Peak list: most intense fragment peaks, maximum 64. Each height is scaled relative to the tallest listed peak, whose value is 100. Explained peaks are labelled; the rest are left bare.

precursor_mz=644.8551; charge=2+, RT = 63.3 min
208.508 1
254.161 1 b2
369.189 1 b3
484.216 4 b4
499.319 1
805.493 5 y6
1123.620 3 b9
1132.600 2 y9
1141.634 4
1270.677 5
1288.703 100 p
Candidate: RPDDKRILEF, fairly confident
Modified residues: none | Monoisotopic mass: 1287.6935 Da | Cleavages seen: 5 of 9 | Protein match: Protein O-GlcNAcase (OGA, O60502) | Protein positions: 881-890 | Protein's organism: Homo sapiens

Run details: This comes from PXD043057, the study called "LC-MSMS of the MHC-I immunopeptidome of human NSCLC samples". The sample was taken from Homo sapiens. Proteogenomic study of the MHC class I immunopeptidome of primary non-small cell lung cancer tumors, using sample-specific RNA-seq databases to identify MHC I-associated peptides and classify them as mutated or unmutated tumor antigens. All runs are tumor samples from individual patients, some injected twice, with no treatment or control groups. Recorded for this sample: material: lung tumor tissue; clinical group: non-small cell lung carcinoma; extract: MHC class I immunoprecipitation (W6/32), eluted peptides. Sample preparation did not include digestion with a protease. What were the spectra measured on? orbitrap.